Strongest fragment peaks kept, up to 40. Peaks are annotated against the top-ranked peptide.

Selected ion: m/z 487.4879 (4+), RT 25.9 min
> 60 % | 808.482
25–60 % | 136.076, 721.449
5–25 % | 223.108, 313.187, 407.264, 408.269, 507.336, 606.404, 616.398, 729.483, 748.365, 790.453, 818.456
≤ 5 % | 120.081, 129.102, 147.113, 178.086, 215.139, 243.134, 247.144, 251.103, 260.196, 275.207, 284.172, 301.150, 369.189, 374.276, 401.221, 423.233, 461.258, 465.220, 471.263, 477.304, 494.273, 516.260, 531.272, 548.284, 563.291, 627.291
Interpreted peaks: y1 +K (147.113), y2 +H (284.172), y4 +MT (516.260), b4 (423.233), b5 +A (494.273), y1-H2O (129.102), y5-NH3 (627.291), b6-H2O (563.291), imm. Y (136.076)
Likeliest peptide: HATLASTLESEYQMTHK
How sure: 90%
Other candidates: none
PTMs: none | Chemical formula: C83H131N23O29S | Monoisotopic mass: 1945.9204 Da | Mass error: +1.1 ppm | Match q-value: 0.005 | Protein match: 3-hydroxyisobutyryl-CoA hydrolase (PPAR00522_LOCUS14719, A0A7S0YNW8) | Position in protein: 316-332 | Neutral mass: 1945.922 Da

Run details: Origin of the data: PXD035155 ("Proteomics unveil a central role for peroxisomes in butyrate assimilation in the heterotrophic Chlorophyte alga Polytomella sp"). The sample originates from Polytomella sp. SAG 198.80. Sample conditions: strain: SAG 198.80; material: cells; medium: HBP medium with butyrate (1 gC/L); time: exponential growth phase. The enzyme used for digestion was trypsin. Mass spectrometer: Q Exactive HF.